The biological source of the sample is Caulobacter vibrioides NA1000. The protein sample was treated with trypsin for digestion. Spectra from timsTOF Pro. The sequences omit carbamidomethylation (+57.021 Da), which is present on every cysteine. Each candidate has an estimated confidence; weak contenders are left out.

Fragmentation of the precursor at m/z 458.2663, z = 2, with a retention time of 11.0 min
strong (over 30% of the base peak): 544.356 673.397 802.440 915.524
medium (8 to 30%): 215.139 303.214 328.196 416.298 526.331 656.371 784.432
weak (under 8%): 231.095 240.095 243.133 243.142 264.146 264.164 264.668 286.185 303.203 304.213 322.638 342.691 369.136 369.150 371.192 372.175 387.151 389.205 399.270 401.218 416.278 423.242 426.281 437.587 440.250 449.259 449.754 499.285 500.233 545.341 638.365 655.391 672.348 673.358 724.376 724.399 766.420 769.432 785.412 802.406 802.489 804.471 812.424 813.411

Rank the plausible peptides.
  LEEQIKR	99%

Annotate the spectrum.
215.139 a2, 243.133 b2, 286.185 y2-NH3, 303.214 y2, 328.196 y5-H2O²⁺, 369.136 internal EEQ-H2O, 371.192 internal EQI, 372.175 b3, 387.151 internal EEQ, 399.270 y3-NH3, 416.298 y3, 449.259 precursor-H2O²⁺, 449.754 precursor-NH3²⁺, 499.285 internal EQIK, 500.233 b4, 544.356 y4, 655.391 y5-H2O, 656.371 y5-NH3, 673.397 y5, 784.432 y6-H2O, 785.412 y6-NH3, 802.440 y6, 915.524 precursor

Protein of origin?
ATP synthase subunit b (atpF, Q9AB66), residues 102 to 108.

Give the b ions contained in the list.
b2, b3 and b4.

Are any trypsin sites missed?
Cleavage was missed after K6, for a total of 1.

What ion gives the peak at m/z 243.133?
Assignment for m/z 243.133: b2, i.e. the first 2 residues (LE), charge 1+.